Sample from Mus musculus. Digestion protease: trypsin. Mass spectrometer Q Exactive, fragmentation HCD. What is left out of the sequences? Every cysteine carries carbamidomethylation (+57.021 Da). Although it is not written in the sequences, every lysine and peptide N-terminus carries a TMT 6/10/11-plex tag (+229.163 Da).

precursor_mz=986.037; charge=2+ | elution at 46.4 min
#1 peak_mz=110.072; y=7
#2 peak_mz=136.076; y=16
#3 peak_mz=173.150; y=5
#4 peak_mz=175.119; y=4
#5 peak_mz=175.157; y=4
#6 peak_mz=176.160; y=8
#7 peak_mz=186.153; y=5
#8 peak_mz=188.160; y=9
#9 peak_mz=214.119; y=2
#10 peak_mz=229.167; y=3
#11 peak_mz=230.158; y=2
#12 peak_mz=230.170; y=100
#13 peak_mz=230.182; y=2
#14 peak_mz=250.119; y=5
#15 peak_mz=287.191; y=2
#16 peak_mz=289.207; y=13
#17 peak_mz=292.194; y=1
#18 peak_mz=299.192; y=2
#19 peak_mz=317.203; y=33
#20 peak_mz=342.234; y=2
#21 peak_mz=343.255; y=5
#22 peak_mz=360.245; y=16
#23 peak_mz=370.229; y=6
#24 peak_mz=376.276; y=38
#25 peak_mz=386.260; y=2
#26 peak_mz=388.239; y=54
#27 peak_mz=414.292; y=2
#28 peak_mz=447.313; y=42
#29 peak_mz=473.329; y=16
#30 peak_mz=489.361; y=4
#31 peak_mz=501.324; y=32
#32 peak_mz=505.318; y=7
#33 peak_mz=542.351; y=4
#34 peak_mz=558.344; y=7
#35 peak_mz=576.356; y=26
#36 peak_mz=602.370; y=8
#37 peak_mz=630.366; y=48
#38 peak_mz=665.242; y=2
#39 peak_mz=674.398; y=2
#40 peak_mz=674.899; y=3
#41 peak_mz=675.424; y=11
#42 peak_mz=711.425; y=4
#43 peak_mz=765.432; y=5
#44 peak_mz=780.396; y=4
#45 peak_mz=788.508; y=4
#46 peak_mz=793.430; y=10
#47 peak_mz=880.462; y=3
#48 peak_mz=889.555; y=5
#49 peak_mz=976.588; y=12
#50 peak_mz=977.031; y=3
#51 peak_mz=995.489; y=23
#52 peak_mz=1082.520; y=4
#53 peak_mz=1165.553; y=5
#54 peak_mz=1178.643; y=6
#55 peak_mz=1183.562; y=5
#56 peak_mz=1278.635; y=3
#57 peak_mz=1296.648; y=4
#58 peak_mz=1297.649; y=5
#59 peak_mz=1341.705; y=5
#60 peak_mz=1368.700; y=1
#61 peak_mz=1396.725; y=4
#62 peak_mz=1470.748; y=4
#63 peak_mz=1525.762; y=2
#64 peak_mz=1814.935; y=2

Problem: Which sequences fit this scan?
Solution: SAIEYSDSTLVEAK, near certain

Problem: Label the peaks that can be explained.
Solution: 230.17 (intact tag), 388.24 (b2), 630.37 (b4), 447.31 (y2), 376.28 (y1), 317.20 (b1), 501.32 (b3), 576.36 (y3), 995.49 (b7), 360.25 (a2), 136.08 (Y immonium), 473.33 (a3), 289.21 (a1), 976.59 (y7), 675.42 (y4), 793.43 (b5), 602.37 (a4), 558.34 (y3-H2O), 1178.64 (y9), 370.23 (b2-H2O), 889.56 (y6), 1165.55 (b9-H2O), 1341.71 (y10), 1297.65 (b10 isotope), 1183.56 (b9), 765.43 (a5), 1296.65 (b10), 788.51 (y5), 1470.75 (y11), 1082.52 (b8), 1278.64 (b10-H2O), 977.03 (precursor-H2O 2+), 880.46 (b6)

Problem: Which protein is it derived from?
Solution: Probable cysteine--tRNA ligase, mitochondrial (Cars2, Q8BYM8), residues 336 to 349.